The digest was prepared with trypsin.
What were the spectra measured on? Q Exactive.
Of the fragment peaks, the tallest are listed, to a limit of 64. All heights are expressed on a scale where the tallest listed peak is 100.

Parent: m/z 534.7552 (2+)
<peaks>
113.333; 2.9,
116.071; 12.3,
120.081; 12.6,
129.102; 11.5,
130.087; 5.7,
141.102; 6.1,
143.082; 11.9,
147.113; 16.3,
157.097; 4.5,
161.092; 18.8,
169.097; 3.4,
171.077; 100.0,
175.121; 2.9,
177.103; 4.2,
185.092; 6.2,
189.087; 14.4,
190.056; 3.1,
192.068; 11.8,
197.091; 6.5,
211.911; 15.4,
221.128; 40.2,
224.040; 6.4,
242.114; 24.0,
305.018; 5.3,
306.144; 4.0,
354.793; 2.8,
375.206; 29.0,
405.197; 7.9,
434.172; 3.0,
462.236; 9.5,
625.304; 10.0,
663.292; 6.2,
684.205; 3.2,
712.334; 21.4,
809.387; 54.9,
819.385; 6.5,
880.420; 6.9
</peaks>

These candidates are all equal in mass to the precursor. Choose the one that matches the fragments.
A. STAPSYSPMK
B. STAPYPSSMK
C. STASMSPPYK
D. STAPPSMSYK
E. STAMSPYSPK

The answer is A. b and y ions matched to peaks: 9 for A, 6 for B, 5 for C, 6 for D and 5 for E.

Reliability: confident, 99%
Annotation: 129.102: y(1)-H2O, 130.087: y(1)-NH3, 141.102: int(AP-CO), 147.113: y(1), 157.097: int(PS-CO), 161.092: a(2), 169.097: int(AP), 171.077: b(2)-H2O, 185.092: int(PS), 189.087: b(2), 242.114: b(3)-H2O, 375.206: y(3), 405.197: y(7) 2+, 462.236: y(4), 625.304: y(5), 712.334: y(6), 809.387: y(7), 880.420: y(8)